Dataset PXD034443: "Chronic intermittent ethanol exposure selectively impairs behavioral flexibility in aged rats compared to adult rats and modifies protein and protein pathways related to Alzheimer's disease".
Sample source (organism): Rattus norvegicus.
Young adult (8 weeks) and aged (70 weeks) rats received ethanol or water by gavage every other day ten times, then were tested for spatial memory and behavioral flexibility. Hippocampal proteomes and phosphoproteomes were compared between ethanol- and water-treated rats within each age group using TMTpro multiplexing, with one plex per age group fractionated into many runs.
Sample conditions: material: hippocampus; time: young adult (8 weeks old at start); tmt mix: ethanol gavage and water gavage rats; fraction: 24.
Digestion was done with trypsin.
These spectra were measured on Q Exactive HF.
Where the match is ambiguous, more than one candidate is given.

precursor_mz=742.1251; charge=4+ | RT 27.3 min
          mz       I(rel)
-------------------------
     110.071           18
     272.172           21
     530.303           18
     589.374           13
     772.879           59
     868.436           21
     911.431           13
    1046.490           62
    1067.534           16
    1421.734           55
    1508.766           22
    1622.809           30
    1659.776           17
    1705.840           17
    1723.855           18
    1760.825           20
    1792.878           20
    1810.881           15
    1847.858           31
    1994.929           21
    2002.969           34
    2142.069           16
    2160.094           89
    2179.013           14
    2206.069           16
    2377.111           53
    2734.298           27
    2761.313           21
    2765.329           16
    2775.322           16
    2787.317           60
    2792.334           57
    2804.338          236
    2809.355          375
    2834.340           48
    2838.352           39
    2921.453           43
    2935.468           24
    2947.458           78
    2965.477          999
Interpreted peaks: y2 +PR = 272.17 | y14++ = 772.88 | y15 +D = 1659.78 | y16 +T = 1760.83 | y17 +S = 1847.86 | y18 +F = 1994.93 | y19++ +P = 1046.49 | y20 +S = 2179.01 | y22 +PT = 2377.11 | b2 +(+304.21)-QR = 589.37 | b10 = 1421.73 | b11 +S = 1508.77 | b12 +N = 1622.81 | b13 +T = 1723.86 | b14 +S = 1810.88 | y7-NH3 = 868.44 | y9-NH3 = 1067.53 | b13-H2O = 1705.84 | b14-H2O = 1792.88 | precursor = 2965.48
Leading candidate: (+304.21)-QRPTSPFSTDSNTSAAQNQSQRPR (99%)
Modified residues: a TMTpro tag on the N-terminus
Mass error: -0.3 ppm
Matched intensity: 55%
Backbone bonds with an ion: 13 of 23
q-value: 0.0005
Measured neutral mass: 2964.471 Da
Order not shown by the fragments: Q1-R2, P3-T4, A15-R22, P23-R24